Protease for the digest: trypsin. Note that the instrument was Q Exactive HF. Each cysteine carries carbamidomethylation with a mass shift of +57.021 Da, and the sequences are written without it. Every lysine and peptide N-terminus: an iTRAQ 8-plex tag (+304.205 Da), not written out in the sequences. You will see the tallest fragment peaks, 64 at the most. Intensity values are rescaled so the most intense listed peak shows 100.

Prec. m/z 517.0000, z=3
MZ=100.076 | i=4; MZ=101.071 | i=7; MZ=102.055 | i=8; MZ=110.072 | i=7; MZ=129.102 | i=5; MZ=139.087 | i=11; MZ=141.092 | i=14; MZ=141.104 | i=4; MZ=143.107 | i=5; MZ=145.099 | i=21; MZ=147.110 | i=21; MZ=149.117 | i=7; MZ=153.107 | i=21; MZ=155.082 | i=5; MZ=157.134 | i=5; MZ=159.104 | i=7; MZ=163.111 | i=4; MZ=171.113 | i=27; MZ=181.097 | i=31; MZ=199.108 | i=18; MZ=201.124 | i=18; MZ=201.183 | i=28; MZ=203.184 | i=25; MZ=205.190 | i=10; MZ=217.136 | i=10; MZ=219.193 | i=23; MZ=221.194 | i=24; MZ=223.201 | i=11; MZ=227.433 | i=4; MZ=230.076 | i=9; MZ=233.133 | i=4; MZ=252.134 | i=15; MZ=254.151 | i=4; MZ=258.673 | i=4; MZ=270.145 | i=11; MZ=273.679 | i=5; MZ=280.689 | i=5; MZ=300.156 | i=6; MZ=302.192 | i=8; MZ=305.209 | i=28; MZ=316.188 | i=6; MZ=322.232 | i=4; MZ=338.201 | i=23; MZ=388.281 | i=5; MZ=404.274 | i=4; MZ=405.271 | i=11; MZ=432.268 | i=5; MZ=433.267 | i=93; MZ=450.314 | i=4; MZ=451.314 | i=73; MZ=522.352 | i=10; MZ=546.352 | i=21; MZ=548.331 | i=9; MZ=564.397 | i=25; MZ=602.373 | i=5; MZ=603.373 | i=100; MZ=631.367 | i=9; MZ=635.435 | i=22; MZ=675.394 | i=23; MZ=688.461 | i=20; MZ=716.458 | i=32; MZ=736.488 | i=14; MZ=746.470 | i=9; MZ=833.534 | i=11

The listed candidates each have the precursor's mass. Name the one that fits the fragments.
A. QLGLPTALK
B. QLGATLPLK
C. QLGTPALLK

Candidate A. Counting the matched b and y ions gives 9 for A, 5 for B and 5 for C.

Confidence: almost certain, 99%
Peak labels:
- b3, 603.37
- b1, 433.27
- y1, 451.31
- b4, 716.46
- tag ion, 305.21
- y2, 564.40
- y3, 635.44
- b2, 546.35
- a4, 688.46
- int. PTA-18, 252.13
- y4, 736.49
- int. PTA, 270.15
- y5, 833.53
- a1, 405.27
- imm Q, 101.07